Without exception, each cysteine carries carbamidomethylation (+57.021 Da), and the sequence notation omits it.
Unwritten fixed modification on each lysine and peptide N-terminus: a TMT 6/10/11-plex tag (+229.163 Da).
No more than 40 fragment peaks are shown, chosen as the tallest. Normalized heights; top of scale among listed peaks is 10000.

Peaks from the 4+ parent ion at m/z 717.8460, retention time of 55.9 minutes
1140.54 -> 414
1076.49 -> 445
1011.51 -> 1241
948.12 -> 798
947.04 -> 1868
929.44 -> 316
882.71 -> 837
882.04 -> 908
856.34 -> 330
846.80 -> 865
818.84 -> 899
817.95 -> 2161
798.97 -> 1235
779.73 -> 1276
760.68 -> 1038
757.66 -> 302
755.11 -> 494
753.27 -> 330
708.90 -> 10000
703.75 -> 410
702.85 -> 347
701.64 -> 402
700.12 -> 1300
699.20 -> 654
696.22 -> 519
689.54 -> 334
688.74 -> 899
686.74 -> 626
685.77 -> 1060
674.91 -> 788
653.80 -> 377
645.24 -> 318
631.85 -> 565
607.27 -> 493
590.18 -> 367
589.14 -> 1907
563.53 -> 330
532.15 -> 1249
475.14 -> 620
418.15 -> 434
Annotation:
418.15,y4
475.14,y5
532.15,y6
589.14,y7
607.27,b9++
688.74,b10++
817.95,b12++
882.71,b13++
947.04,b14++
1140.54,b17++
700.12,y8-H2O
1011.51,b15++ or a7
590.18,y7 iso1
Sequence: KAGPLGGSSYEEEEEEEGGGGGER
Assignment confidence: 99%
Mods: only the fixed ones; Molecular formula: C113[13C]8H188N30[15N]2O48; Monoisotopic mass: 2867.3463 Da; Matched intensity: 35%; Bonds covered: 9 of 23; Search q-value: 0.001; Protein: Nectin-1 (Nectin1, Q9JKF6); Residues: 426-449

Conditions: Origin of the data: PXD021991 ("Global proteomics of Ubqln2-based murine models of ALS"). The study covers Homo sapiens and Mus musculus. Cleavage enzyme: trypsin. Precursor fragmentation: CID. Fragment m/z values are accurate only to about 0.5.